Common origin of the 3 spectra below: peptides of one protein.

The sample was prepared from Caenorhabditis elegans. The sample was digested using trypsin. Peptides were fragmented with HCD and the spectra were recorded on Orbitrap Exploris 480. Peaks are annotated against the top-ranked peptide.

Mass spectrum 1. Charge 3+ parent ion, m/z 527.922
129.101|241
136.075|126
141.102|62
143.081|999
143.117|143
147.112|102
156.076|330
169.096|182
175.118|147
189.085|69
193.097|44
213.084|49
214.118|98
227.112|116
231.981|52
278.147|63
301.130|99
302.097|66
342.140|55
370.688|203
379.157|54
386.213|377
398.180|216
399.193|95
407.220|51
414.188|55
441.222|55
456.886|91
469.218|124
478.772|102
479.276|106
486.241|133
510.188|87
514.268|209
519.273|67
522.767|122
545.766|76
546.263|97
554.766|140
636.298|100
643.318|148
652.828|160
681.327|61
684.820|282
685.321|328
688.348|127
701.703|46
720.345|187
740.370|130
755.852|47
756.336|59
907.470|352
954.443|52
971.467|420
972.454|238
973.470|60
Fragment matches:
175.118  y1 +R
386.213  y3 +PN
514.268  y4 +Q
971.467  y8
486.241  y8^2
554.766  y9^2 +H
636.298  y10^2 +Y
684.820  y11^2 +P
456.886  y11^3
720.345  y12^2 +A
143.081  b2 +AA
214.118  b3 +A
907.470  y8-64
954.443  y8-17
522.767  y9-64^2
652.828  y11-64^2
688.348  y12-64^2
141.102  int AP-28
169.096  int AP
301.130  int YH
398.180  int PYH
469.218  int APYH
136.075  imm Y
685.321  y11^2 iso1
Peptide: AAAPYHPNM[Oxidation]VQPNR
ID confidence: 99%
Next best: none close

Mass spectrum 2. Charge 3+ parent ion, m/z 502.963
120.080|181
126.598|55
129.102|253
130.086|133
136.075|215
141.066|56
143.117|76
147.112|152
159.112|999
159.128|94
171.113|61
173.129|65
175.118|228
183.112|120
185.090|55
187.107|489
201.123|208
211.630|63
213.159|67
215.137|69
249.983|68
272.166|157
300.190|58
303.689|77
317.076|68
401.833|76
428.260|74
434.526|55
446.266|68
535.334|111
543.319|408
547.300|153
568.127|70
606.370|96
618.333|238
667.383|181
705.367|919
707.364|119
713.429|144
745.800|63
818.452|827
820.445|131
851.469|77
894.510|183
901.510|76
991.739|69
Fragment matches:
175.118  y1 +R
446.266  y4 +ATV
543.319  y5 +P
272.166  y5^2
713.429  y7 +GL
901.510  y9 +ST
211.630  b4^2
535.334  b5 +L
606.370  b6 +A
303.689  b6^2
851.469  b9 +STG
428.260  y4-18
667.383  y14-17^2
Peptide: RAPPLASTGLPATVR
ID confidence: 99%
Next best: none close

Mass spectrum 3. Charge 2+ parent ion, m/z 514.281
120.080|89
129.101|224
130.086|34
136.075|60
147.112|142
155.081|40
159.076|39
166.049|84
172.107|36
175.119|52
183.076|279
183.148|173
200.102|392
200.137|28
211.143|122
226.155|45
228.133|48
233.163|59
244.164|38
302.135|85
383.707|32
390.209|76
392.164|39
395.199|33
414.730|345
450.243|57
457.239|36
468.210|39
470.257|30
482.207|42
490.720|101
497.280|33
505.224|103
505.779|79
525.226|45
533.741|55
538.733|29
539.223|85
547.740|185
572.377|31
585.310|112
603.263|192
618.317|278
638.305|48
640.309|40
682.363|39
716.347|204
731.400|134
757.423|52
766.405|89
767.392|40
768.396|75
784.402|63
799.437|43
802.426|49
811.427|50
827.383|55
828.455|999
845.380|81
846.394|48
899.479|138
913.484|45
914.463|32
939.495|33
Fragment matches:
175.119  y1 +R
390.209  y3 +NT
618.317  y5 +ID
731.400  y6 +L
828.455  y7 +P
414.730  y7^2
200.102  b2 +AQ
811.427  y7-17
183.076  b2-17
172.107  a2
183.148  int PL-28
211.143  int PL
Peptide: AQPLIDNTR
ID confidence: 98%
Next best: none close

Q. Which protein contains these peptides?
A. LIN-65L (lin-65, Q95XN0).

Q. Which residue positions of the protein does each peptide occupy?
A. AAAPYHPNMVQPNR (454-467), RAPPLASTGLPATVR (519-533), AQPLIDNTR (558-566).

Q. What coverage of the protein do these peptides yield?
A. Residue count: 38 covered of 728 total (5%).